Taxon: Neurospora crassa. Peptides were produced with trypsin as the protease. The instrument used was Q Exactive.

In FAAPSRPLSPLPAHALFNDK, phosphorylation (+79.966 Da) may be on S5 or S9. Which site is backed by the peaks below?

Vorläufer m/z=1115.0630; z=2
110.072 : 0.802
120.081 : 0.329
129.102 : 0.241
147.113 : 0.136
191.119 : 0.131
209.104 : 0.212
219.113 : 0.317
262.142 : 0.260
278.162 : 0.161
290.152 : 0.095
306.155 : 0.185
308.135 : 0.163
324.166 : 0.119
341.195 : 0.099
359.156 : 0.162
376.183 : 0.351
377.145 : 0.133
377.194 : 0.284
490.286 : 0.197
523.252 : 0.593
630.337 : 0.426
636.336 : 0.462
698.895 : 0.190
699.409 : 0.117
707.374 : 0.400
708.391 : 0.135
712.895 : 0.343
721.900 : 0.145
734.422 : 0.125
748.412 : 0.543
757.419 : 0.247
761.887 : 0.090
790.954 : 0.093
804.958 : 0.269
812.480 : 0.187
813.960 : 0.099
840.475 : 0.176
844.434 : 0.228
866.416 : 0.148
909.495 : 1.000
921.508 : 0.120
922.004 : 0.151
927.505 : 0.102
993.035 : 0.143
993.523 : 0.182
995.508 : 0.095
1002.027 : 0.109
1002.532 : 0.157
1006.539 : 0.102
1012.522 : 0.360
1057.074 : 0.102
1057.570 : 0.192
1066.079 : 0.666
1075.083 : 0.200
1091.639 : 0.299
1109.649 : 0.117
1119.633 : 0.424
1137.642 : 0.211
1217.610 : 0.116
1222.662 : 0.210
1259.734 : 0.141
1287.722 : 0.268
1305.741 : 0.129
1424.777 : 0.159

Site assignment: S9 (FAAPSRPLS[Phospho]PLPAHALFNDK). Ion(s) b6 at 630.337 and b8 at 840.475: match for S9, no match for S5.

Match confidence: firm, 99%
Fragment assignments:
  110.072 immonium H
  120.081 immonium F
  129.102 y1-18
  147.113 y1
  191.119 a2
  209.104 int AH
  219.113 b2
  262.142 y2
  290.152 b3
  306.155 int PAH
  341.195 int PSR
  359.156 y3-17
  376.183 y3
  377.145 int FND
  377.194 int PAHA
  523.252 y4
  630.337 b6
  636.336 y5
  707.374 y6
  712.895 b14-98^2
  748.412 b15-98^2
  761.887 b14^2
  804.958 b16-98^2
  812.480 a8
  840.475 b8
  844.434 y7
  909.495 b9-98
  921.508 y17-98^2
  922.004 y17-98^2 isotope
  1012.522 y9
  1066.079 p-98^2
  1119.633 b11-98
  1217.610 b11
  1222.662 y11
  1287.722 b13-98
  1424.777 b14-98